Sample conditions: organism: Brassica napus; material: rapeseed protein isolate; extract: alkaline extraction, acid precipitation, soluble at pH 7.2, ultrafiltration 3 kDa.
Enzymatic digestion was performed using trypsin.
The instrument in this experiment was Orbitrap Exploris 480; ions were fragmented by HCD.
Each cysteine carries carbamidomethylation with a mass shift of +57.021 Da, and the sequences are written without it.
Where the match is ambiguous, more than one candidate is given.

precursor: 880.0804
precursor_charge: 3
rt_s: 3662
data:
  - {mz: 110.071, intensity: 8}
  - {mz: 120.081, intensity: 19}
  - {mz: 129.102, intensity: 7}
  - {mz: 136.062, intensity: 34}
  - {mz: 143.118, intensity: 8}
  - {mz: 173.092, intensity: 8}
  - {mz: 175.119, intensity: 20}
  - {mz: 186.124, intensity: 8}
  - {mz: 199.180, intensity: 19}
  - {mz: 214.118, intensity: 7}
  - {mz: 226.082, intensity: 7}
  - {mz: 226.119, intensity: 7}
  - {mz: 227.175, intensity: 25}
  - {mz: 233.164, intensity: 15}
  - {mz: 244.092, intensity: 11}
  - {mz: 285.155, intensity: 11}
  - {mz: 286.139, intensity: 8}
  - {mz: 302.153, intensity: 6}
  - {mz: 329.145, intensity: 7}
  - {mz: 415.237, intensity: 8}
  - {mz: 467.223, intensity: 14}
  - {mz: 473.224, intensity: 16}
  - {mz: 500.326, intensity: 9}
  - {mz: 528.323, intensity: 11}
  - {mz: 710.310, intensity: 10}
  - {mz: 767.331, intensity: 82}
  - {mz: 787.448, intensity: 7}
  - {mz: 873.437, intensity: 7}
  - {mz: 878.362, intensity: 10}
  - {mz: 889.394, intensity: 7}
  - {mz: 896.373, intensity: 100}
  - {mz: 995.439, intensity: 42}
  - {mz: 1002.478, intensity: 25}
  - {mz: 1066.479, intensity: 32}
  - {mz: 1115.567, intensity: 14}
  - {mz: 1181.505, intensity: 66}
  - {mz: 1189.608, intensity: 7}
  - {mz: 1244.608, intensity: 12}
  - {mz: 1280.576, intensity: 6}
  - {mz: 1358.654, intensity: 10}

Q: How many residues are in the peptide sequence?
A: 23 amino acid residues.

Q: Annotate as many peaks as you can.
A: y1 +R at 175.119; y3 +YE at 467.223; y5 +NE at 710.310; y6 +G at 767.331; y7 +E at 896.373; y8 +V at 995.439; y9 +A at 1066.479; y10 +D at 1181.505; y11 +V at 1280.576; b2 +LL at 227.175; b4 +MG at 415.237; b5 +L at 528.323; b8 +TDE at 873.437; b9 +E at 1002.478; b10 +L at 1115.567; b11 +E at 1244.608; b12 +N at 1358.654; y7-H2O at 878.362; a2 at 199.180; a5 at 500.326; internal NV-CO at 186.124; internal NV at 214.118; internal EN-H2O at 226.082; internal EN at 244.092; internal VDA at 286.139; internal LMG at 302.153; internal NVD at 329.145

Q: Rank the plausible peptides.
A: LLMGLTDEELENVDAVEGNEYER - 99%

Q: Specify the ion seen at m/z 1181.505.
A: At m/z 1181.505: y10, corresponding to the last 10 residues (DAVEGNEYER), charge 1+.